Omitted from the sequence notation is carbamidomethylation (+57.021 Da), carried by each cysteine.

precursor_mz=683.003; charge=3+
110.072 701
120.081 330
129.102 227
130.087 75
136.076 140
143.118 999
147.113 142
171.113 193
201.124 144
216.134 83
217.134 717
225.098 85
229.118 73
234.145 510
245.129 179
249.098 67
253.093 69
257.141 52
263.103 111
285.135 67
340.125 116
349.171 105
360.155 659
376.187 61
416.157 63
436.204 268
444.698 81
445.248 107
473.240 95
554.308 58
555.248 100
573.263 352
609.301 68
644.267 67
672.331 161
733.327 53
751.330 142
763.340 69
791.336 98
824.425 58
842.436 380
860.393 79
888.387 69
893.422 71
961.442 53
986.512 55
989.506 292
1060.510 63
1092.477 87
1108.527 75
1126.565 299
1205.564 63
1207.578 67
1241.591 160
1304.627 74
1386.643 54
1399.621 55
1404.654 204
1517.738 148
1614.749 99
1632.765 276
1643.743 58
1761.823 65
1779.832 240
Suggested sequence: GLPFDIYDHFGLVHSDSK - 99%
Mods: none
Chemical formula: C95H135N23O28
Calculated monoisotopic mass: 2045.9847 Da
Matched intensity: 86%
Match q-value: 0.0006
Explained peaks:
110.072	H immonium
120.081	F immonium
129.102	y_1-18
130.087	y_1-17
136.076	Y immonium
143.118	a_2
147.113	y_1
171.113	b_2
201.124	int. DI-28
216.134	y_2-18
217.134	int. PF-28
225.098	int. HS
229.118	int. DI
234.145	y_2
245.129	int. PF
253.093	int. DH
257.141	int. HF-28
263.103	int. FD
285.135	int. HF
340.125	int. HSD
349.171	y_3
360.155	int. PFD
376.187	int. FDI
416.157	int. YDH
436.204	y_4
473.240	int. LPFD
555.248	y_5-18
573.263	y_5
672.331	y_6
751.330	int. PFDIYD
824.425	y_8-18
842.436	y_8
989.506	y_9
1126.565	y_10
1205.564	b_10
1241.591	y_11
1386.643	y_12-18
1404.654	y_12
1517.738	y_13
1614.749	y_14-18
1632.765	y_14
1761.823	y_15-18
1779.832	y_15

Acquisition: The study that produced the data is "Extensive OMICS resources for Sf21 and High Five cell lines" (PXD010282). Species in the dataset: Spodoptera frugiperda and Trichoplusia ni. Recorded for this sample: strain: Sf21; material: cells; extract: tryptic peptides, high pH reversed-phase prefractionated; method: MaxQuant Andromeda peak list, HCD FTMS. The protease here was trypsin. Fragment peaks have been charge-reduced to 1+ wherever their charge could be determined.